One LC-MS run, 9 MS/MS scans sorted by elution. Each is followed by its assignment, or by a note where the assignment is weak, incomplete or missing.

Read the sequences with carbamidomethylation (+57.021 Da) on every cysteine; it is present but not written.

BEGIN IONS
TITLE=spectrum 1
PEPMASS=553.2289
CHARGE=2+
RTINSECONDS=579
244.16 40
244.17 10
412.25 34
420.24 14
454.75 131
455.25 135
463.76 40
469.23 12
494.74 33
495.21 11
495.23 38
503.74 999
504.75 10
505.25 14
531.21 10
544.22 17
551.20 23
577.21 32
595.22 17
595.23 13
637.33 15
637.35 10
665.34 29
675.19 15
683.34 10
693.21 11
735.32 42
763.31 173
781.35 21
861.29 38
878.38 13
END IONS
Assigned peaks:
| m/z | ion |
|---|---|
| 244.16 | y2 |
| 544.22 | precursor-H2O²⁺ |
Match: S(ph)RGRSAS(ph)PK 0.35; S(ph)RGRS(ph)ASPK 0.15; SRGRS(ph)AS(ph)PK 0.10

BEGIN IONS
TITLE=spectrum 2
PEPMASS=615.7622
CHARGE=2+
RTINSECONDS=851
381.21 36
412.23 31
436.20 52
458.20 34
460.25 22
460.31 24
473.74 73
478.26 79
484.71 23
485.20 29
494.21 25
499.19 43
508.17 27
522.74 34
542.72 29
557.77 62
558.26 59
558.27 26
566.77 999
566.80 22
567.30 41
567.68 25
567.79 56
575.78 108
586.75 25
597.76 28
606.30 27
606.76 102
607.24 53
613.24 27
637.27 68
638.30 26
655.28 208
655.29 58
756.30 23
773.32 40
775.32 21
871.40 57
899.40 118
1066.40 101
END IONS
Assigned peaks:
| m/z | ion |
|---|---|
| 566.77 | precursor-H3PO4²⁺ |
| 655.28 | b6-H3PO4 |
| 899.40 | b8-H3PO4 |
| 606.76 | precursor-H2O²⁺ |
| 1066.40 | b9-H2O |
| 478.26 | y4 |
| 473.74 | y8-H3PO4²⁺ |
| 607.24 | precursor-NH3²⁺ |
| 499.19 | b8²⁺ |
| 773.32 | y6 |
| 458.20 | b4 |
| 460.25 | y4-H2O |
Match: ADRDQS(ph)PFSK 0.99
Calculated monoisotopic mass: 1229.5078 Da
Residues the ladder does not order: A1-D4, Q5-S6, P7-F8, S9-K10

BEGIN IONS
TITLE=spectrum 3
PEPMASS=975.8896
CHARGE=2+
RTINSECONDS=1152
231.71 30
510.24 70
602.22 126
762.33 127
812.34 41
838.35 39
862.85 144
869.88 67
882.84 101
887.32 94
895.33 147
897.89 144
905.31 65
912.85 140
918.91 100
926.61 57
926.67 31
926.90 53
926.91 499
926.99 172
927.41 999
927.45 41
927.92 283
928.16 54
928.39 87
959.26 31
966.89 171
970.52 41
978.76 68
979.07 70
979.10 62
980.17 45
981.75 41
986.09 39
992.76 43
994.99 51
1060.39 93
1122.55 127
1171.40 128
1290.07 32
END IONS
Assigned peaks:
| m/z | ion |
|---|---|
| 927.41 | precursor-H3PO4²⁺ M+1 |
| 926.91 | precursor-H3PO4²⁺ |
| 966.89 | precursor-H2O²⁺ |
| 1171.40 | b10 |
| 602.22 | b5 |
| 882.84 | y14²⁺ |
| 510.24 | y4 |
| 905.31 | b8 |
Match: SVY(ph)ATMGDHENRS(ph)PVK 0.80; S(ph)VYATMGDHENRS(ph)PVK 0.10

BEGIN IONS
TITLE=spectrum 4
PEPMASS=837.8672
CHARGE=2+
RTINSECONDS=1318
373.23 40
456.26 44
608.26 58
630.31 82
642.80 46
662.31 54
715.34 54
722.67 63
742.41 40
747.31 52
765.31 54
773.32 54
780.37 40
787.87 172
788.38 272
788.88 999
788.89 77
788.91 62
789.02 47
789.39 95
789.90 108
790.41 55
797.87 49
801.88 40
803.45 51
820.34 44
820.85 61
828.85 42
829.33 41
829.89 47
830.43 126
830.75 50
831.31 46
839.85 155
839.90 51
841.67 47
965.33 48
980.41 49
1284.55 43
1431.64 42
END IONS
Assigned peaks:
| m/z | ion |
|---|---|
| 788.88 | precursor-H3PO4²⁺ |
| 830.43 | b8 |
| 630.31 | b6 |
| 747.31 | y7-H3PO4 |
| 1284.55 | b12 |
| 828.85 | precursor-H2O²⁺ |
Match: RASSDLSIAS(ph)SEEDK 0.40; RASSDLSIASS(ph)EEDK 0.15

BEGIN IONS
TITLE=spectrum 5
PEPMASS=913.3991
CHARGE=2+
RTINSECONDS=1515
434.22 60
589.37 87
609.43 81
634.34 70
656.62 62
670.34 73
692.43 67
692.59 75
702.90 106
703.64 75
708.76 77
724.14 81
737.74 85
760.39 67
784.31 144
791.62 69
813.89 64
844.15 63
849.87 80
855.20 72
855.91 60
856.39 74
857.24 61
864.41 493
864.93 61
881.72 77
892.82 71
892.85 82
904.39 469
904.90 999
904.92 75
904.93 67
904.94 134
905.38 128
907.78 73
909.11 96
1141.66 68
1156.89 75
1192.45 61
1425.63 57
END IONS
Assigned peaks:
| m/z | ion |
|---|---|
| 904.90 | precursor-NH3²⁺ |
| 864.41 | precursor-H3PO4²⁺ |
| 904.39 | precursor-H2O²⁺ |
| 784.31 | b7-H3PO4 |
| 634.34 | y5 |
| 1192.45 | b10 |
| 434.22 | y3 |
| 1425.63 | y12 |
Match: ERDGEQS(ph)PNVSLMQR 0.90
Calculated monoisotopic mass: 1824.7826 Da
Residues the ladder does not order: E1-D3, G4-V10, S11-L12, M13-R15

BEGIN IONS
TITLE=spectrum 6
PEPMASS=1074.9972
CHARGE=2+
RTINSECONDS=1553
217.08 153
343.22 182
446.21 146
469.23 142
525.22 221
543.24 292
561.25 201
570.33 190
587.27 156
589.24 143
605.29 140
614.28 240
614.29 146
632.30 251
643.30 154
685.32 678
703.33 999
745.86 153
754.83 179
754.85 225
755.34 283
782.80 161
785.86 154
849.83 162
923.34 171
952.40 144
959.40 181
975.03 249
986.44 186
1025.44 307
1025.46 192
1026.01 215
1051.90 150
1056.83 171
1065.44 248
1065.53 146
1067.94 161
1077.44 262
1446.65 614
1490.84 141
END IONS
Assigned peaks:
| m/z | ion |
|---|---|
| 703.33 | b8 |
| 685.32 | b8-H2O |
| 1446.65 | y13 |
| 543.24 | b6-H2O |
| 632.30 | b7 |
| 614.28 | b7-H2O |
| 1026.01 | precursor-H3PO4²⁺ |
| 561.25 | b6 |
| 570.33 | y5 |
| 986.44 | b11 |
| 785.86 | y15-H2O²⁺ |
Match: EASTTAAAPGEETS(ph)PVQVPAR 0.75; EASTTAAAPGEET(ph)SPVQVPAR 0.15

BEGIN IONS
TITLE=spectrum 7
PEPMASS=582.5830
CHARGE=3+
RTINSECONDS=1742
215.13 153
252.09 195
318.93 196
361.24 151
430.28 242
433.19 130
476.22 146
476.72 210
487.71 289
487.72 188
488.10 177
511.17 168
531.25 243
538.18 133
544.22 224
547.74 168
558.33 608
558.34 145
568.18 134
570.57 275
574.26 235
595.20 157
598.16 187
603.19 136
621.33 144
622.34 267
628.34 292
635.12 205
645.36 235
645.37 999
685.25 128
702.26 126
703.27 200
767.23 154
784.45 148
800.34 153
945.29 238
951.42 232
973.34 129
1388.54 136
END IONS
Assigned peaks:
| m/z | ion |
|---|---|
| 645.37 | y6 |
| 558.33 | y5 |
| 628.34 | y6-NH3 |
| 945.29 | b7 |
| 800.34 | y14-H2O²⁺ |
| 702.26 | b6 |
Match: QDVDDEY(ph)GVSQALAR 0.90
Calculated monoisotopic mass: 1744.7305 Da
Residues the ladder does not order: Q1-E6, G8-V9, Q11-R15

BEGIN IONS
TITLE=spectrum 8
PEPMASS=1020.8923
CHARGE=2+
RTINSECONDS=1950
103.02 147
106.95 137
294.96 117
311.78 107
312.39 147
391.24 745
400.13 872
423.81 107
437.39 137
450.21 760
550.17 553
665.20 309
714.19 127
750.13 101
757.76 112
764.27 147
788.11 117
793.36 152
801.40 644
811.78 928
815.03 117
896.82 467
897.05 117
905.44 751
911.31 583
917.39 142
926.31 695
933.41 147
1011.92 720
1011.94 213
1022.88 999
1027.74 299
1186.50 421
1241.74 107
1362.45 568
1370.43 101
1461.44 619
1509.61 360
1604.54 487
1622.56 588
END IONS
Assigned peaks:
| m/z | ion |
|---|---|
| 811.78 | y11²⁺ |
| 1622.56 | y11 |
| 550.17 | y3 |
| 1604.54 | y11-H2O |
| 896.82 | y13²⁺ |
| 665.20 | y4 |
| 764.27 | y5 |
Match: FTAVEDQYYCVDCY(ph)K 0.90
Calculated monoisotopic mass: 2039.7682 Da
Residues the ladder does not order: F1-T2, A3-V4, E5-C10, C13-K15

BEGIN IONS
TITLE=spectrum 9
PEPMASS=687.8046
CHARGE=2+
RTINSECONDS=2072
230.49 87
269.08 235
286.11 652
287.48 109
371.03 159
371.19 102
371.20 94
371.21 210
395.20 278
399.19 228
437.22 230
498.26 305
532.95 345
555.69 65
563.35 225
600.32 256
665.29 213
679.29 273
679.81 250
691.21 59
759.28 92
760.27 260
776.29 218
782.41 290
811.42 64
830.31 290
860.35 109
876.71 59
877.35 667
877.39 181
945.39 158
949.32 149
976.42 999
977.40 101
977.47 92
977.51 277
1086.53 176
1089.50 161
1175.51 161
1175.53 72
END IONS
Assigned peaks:
| m/z | ion |
|---|---|
| 976.42 | y7 |
| 877.35 | y6 |
| 286.11 | b3 |
| 498.26 | b5 |
| 679.29 | precursor-NH3²⁺ |
| 269.08 | b3-NH3 |
| 399.19 | b4 |
| 776.29 | y5 |
| 1089.50 | y8 |
| 759.28 | y5-NH3 |
Match: GNNIVTY(ph)EWAK 0.90
Calculated monoisotopic mass: 1373.6017 Da
Residues the ladder does not order: G1-N3, Y7-K11

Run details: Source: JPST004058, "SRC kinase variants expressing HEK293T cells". In terms of species, the sample is from Homo sapiens. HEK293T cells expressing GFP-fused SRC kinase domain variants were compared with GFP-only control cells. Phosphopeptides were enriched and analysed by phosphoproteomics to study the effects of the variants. Sample details: strain: HEK293T; material: cell lysate; extract: TiO2 phosphopeptide enrichment. Cleavage enzyme: trypsin.